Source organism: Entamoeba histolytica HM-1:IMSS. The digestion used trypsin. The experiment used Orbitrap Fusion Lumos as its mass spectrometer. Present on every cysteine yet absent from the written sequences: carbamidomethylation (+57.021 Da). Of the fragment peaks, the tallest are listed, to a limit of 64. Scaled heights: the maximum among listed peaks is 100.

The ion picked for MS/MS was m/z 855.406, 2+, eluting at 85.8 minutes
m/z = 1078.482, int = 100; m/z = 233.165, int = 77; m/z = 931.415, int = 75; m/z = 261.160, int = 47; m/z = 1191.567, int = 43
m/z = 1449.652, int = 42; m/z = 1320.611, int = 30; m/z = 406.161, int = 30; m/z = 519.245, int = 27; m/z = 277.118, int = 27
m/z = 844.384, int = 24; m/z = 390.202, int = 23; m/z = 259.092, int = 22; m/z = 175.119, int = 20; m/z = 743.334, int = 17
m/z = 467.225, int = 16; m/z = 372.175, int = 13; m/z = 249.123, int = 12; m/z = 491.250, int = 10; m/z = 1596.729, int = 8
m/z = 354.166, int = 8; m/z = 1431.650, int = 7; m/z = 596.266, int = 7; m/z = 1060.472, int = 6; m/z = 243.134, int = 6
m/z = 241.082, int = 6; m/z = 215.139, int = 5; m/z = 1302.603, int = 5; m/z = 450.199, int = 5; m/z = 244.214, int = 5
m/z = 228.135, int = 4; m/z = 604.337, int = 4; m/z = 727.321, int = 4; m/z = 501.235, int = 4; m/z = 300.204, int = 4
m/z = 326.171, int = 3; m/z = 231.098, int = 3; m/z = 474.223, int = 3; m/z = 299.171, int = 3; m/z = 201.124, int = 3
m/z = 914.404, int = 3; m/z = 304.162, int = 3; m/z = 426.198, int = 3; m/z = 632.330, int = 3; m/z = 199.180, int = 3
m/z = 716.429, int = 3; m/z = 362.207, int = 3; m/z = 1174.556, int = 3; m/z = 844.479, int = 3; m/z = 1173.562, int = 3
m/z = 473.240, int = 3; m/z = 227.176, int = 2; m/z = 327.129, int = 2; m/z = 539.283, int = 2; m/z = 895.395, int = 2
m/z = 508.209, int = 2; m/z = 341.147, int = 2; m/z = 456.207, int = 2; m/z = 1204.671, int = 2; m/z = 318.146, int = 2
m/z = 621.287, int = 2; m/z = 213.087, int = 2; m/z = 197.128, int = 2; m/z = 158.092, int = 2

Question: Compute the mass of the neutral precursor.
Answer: By the relation M = (m/z − 1.00728) × 2, M is 1708.797 Da.

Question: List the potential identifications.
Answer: IFEELFSTFEYER, 99%

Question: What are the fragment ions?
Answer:
mz,ion
158.092,y1-NH3
175.119,y1
215.139,EL-CO internal
231.098,EE-CO internal
233.165,a2
241.082,EE-H2O internal
243.134,EL internal
249.123,TF internal
259.092,EE internal
261.160,b2
277.118,FE internal
304.162,y2
354.166,EEL-H2O internal
362.207,a3
372.175,EEL internal
390.202,b3
406.161,FEE internal
450.199,y3-NH3
467.225,y3
491.250,a4
501.235,b4-H2O
519.245,b4
596.266,y4
604.337,a5
632.330,b5
743.334,y5
844.384,y6
931.415,y7
1060.472,y8-H2O
1078.482,y8
1173.562,y9-H2O
1174.556,y9-H2O 13C
1191.567,y9
1302.603,y10-H2O
1320.611,y10
1431.650,y11-H2O
1449.652,y11
1596.729,y12

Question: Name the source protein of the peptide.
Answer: Uncharacterized protein (EHI_197320, C4LVE8), residues 122 to 134.

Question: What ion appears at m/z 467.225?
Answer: m/z 467.225 is y3: the last 3 residues (YER), charge 1+.